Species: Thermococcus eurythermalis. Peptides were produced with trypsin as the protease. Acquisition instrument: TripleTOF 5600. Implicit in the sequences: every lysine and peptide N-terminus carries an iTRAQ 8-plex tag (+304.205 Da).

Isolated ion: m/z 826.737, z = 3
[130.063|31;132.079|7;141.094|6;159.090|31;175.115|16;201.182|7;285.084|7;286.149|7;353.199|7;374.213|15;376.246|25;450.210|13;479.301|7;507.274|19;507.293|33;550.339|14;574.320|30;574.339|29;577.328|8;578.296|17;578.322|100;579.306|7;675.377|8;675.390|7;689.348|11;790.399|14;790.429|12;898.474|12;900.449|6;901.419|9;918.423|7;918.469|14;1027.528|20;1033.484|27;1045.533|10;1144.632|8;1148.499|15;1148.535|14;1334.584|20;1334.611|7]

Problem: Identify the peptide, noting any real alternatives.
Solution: AMAPPWSVWDDQTDSLAQR - almost certain

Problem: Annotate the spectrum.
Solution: 159.090 -> immonium W | 175.115 -> y1 | 286.149 -> y2-NH3 | 374.213 -> y3 | 376.246 -> b1 | 479.301 -> a2 | 507.293 -> b2 | 550.339 -> a3 | 574.339 -> y5 | 578.322 -> b3 | 675.377 -> b4 | 689.348 -> y6 | 790.399 -> y7 | 900.449 -> y8-H2O | 901.419 -> y8-NH3 | 918.469 -> y8 | 1027.528 -> b7-H2O | 1033.484 -> y9 | 1045.533 -> b7 | 1144.632 -> b8 | 1148.535 -> y10 | 1334.584 -> y11

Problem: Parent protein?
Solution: Pyruvate ferredoxin oxidoreductase (porA, A0A097QRP6), residues 115 to 133.

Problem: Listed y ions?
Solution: y1, y3, y5, y6, y7, y8, y9, y10 and y11.

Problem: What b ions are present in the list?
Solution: b1, b2, b3, b4, b7 and b8.

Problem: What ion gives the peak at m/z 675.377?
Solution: That peak, m/z 675.377, is b4: the first 4 residues (AMAP), charge 1+.